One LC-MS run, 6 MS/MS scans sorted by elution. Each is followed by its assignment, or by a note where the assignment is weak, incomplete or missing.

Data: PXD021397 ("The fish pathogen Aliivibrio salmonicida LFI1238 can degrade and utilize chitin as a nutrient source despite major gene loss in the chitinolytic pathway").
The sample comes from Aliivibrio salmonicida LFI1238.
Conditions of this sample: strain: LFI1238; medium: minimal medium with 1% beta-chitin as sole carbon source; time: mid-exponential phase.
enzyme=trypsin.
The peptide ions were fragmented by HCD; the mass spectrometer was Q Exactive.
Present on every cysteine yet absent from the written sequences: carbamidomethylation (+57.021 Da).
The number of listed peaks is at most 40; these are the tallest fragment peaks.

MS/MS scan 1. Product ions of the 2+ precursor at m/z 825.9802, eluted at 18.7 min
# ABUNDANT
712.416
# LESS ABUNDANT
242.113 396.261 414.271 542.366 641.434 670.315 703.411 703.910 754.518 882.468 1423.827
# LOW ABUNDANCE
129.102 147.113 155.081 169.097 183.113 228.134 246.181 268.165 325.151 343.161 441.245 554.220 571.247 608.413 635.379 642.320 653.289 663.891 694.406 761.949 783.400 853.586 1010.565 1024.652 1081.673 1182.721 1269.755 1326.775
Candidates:
1) GAVPGSTGGNVIVKPAVK	99%
Elemental formula: C73H127N21O22
Precursor error: -0.4 ppm
Interpreted peaks:
147.113,y1
246.181,y2
414.271,y4
542.366,y5
641.434,y6
754.518,y7
853.586,y8
1024.652,y10
1081.673,y11
1182.721,y12
1269.755,y13
635.379,y13²⁺
1326.775,y14
663.891,y14²⁺
1423.827,y15
712.416,y15²⁺
761.949,y16²⁺
228.134,b3
129.102,y1-H2O
396.261,y4-H2O
703.411,y15-H2O²⁺
703.910,y15-NH3²⁺
155.081,internal-PG
169.097,internal-PA
242.113,internal-PGS
268.165,internal-AVP
343.161,internal-PGST

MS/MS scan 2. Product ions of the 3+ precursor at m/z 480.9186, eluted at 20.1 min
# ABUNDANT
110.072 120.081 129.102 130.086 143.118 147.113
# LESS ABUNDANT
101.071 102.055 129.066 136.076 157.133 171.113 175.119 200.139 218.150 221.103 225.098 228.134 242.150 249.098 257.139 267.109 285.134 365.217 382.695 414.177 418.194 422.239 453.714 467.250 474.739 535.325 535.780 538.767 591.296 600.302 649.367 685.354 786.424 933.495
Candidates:
1) AGIEHFHNLGFAK	99%
Elemental formula: C67H97N19O17
Precursor error: +2.1 ppm
Interpreted peaks:
147.113,y1
218.150,y2
365.217,y3
422.239,y4
535.325,y5
649.367,y6
786.424,y7
933.495,y8
467.250,y8²⁺
535.780,y9²⁺
600.302,y10²⁺
685.354,y12²⁺
129.066,b2
242.150,b3
453.714,b8²⁺
538.767,b10²⁺
129.102,y1-H2O
130.086,y1-NH3
200.139,y2-H2O
591.296,y10-H2O²⁺
101.071,a2
143.118,internal-GI-CO
171.113,internal-GI
228.134,internal-NL
249.098,internal-EH-H2O
257.139,internal-HF-CO
267.109,internal-EH
285.134,internal-HF
414.177,internal-EHF
102.055,E immonium
110.072,H immonium
120.081,F immonium

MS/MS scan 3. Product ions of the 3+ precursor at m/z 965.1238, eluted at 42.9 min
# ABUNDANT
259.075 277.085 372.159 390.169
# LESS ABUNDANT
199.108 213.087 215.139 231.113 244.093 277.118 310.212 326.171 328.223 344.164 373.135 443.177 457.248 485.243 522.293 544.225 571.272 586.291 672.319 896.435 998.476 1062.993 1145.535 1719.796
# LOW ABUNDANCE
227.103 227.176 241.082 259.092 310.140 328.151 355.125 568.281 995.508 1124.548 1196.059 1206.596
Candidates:
1) EM[+15.9949]LLTPTEDKPEVVEKIEEENEEF	60%
Interpreted peaks:
1719.796,y14
1145.535,y19²⁺
1196.059,y20²⁺
277.085,b2
390.169,b3
277.118,y2-H2O
213.087,b2-CH4SO
259.075,b2-H2O
326.171,b3-CH4SO
372.159,b3-H2O
485.243,b4-H2O
586.291,b5-H2O
199.108,internal-TP
215.139,internal-LT
227.103,internal-PE
227.176,internal-LL
241.082,internal-EE-H2O
244.093,internal-EN
259.092,internal-EE
310.140,internal-PTE-H2O
310.212,internal-LLT-H2O
328.151,internal-PTE
328.223,internal-LLT
355.125,internal-EEN-H2O
373.135,internal-EEN
443.177,internal-PTED
571.272,internal-PTEDK

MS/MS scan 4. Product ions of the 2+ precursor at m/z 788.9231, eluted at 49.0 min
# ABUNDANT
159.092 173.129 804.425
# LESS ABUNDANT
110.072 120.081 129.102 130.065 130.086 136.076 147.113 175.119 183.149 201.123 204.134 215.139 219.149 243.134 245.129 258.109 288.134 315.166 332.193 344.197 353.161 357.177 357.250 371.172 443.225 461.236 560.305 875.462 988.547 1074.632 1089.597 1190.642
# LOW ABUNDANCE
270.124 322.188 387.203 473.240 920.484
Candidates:
1) TVWTTLAPFVEQGK	99%
Elemental formula: C74H113N17O21
Precursor error: +1.2 ppm
Interpreted peaks:
147.113,y1
204.134,y2
332.193,y3
461.236,y4
560.305,y5
804.425,y7
875.462,y8
988.547,y9
1089.597,y10
1190.642,y11
201.123,b2
387.203,b3
129.102,y1-H2O
130.086,y1-NH3
315.166,y3-NH3
443.225,y4-H2O
173.129,a2
215.139,internal-TL
245.129,internal-PF
258.109,internal-EQ
270.124,internal-WT-H2O
288.134,internal-WT
344.197,internal-PFV
357.177,internal-VEQ
473.240,internal-PFVE
120.081,F immonium
159.092,W immonium

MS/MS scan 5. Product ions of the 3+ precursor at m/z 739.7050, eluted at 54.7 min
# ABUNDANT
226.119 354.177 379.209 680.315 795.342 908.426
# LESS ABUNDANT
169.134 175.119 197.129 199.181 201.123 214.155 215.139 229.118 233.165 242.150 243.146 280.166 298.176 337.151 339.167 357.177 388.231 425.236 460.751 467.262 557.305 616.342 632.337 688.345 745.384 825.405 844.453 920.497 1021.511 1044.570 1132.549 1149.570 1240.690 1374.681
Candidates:
1) QIDINSTAPQQLIDWDGFR	99%
Elemental formula: C98H149N27O32
Precursor error: +3.1 ppm
Interpreted peaks:
175.119,y1
379.209,y3
680.315,y5
795.342,y6
908.426,y7
1021.511,y8
1149.570,y9
1374.681,y11
242.150,b2
357.177,b3
1132.549,y9-NH3
339.167,b3-H2O
825.405,b8-H2O
214.155,a2
201.123,internal-ID-CO
226.119,internal-PQ
229.118,internal-ID
354.177,internal-PQQ
467.262,internal-PQQL
Probable co-eluting peptide: IFTEEGVSIPVTVVEVEVNR (3+, m/z 739.40): y3 388.231, y5 616.342, y6 745.384, y7 844.453, y9 1044.570, y11 1240.690

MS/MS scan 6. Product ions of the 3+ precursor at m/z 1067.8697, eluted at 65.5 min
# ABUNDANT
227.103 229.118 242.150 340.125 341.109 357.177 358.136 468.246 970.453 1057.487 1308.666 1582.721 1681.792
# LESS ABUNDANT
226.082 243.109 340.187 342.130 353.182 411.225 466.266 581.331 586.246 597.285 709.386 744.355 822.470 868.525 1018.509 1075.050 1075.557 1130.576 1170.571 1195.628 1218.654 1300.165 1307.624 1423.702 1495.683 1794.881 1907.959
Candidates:
1) DIQNDPELQLQLLVSGMHLSPEFGETYK	99%
Elemental formula: C142H221N35O47S
Precursor error: +5.4 ppm
Interpreted peaks:
411.225,y3
597.285,y5
744.355,y6
970.453,y8
1057.487,y9
1170.571,y10
1307.624,y11
1495.683,y13
1582.721,y14
1681.792,y15
1794.881,y16
1907.959,y17
1018.509,y18²⁺
1075.050,y19²⁺
1195.628,y21²⁺
1308.666,y23²⁺
229.118,b2
357.177,b3
586.246,b5
1130.576,y20-NH3²⁺
1300.165,y23-NH3²⁺
227.103,internal-PE
242.150,internal-IQ
243.109,internal-QN
340.187,internal-PEL
342.130,internal-DPE
358.136,internal-QND
468.246,internal-PELQ
581.331,internal-PELQL
709.386,internal-PELQLQ
1075.557,y19²⁺ iso1